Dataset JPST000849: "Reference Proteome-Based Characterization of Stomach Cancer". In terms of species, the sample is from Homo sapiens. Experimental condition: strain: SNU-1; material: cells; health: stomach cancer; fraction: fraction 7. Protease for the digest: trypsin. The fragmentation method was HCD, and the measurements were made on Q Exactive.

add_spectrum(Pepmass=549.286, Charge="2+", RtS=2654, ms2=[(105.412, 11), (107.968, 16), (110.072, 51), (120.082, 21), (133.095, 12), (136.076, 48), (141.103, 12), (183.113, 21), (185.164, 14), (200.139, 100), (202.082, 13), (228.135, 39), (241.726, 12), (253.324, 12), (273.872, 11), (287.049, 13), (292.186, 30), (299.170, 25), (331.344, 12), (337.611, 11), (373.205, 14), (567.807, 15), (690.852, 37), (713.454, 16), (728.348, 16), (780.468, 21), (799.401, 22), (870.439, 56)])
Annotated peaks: [(292.186, "y(2) +HK(+8)"), (728.348, "y(5) +SWY"), (799.401, "y(6) +A"), (870.439, "y(7) +A"), (228.135, "b(2) +NL"), (299.170, "b(3) +A"), (200.139, "a(2)"), (110.072, "imm. H"), (136.076, "imm. Y")]
ID: NLAASWYHK(+8)
How sure: high
Also possible: none found
Chemical formula: C45[13C]6H72N12[15N]2O13 | Monoisotopic mass: 1096.5545 Da | Matched intensity: 57% | Bonds covered: 4 of 8 | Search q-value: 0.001 | Stretches of unproven order: N1-L2, S5-Y7, H8-K9